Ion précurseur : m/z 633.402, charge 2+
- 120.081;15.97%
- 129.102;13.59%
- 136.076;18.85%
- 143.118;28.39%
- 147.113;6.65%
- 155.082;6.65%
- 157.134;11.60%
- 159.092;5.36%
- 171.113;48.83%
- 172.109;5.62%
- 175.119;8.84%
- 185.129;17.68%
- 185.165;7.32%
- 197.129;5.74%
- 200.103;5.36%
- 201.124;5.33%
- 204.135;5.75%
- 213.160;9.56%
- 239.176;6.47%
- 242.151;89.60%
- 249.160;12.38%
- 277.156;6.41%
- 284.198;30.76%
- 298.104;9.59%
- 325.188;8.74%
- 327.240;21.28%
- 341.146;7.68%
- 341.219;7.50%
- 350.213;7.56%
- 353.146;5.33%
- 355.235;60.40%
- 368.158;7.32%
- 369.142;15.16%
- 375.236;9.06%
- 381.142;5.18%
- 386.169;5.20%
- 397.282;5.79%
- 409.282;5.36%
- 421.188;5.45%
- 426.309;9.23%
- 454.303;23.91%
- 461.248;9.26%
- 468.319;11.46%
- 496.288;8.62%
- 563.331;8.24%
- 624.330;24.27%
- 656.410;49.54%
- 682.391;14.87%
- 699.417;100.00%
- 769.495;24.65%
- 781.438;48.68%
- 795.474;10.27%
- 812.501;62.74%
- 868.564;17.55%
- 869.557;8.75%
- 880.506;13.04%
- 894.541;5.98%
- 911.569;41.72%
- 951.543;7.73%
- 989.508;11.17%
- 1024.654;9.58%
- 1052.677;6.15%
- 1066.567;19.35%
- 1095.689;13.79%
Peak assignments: 147.113 = y1 +K, 204.135 = y2 +G, 375.236 = y3 +K[Carbamyl], 699.417 = y6 +PNL, 350.213 = y6++, 812.501 = y7 +L, 911.569 = y8 +V, 1024.654 = y9 +L, 1095.689 = y10 +A, 171.113 = b2 +AV, 242.151 = b3 +A, 355.235 = b4 +L, 454.303 = b5 +V, 129.102 = y1-H2O, 682.391 = y6-NH3, 795.474 = y7-NH3, 894.541 = y8-NH3, 143.118 = a2, 327.240 = a4, 426.309 = a5, 157.134 = int. AL-CO, 185.129 = int. AL, 185.165 = int. LV-CO, 213.160 = int. LV, 284.198 = int. VAL, 325.188 = int. LPN, 397.282 = int. ALVL, 496.288 = int. PNLK[Carbamyl]
Best hit: AVALVLPNLK[Carbamyl]GK 0.90
Mods: carbamylation on K10; Calculated monoisotopic mass: 1264.7867 Da; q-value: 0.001; Order not fixed by the main ion series: A1-V2, P7-L9

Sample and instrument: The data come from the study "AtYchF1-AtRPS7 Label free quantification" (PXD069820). The sample was sourced from Arabidopsis thaliana. Label-free proteomics of Arabidopsis seedlings overexpressing AtYchF1 or AtRPS7 in their respective knockdown mutant backgrounds. Lines expressing interaction-deficient mutant forms are included to assess the functional significance of the YchF1–RPS7 interaction, with Columbia wild type as a control. Sample conditions: material: whole seedlings; time: 11 days old. The peptides result from digestion with trypsin. Fragmentation: HCD; instrument: Orbitrap Fusion Lumos.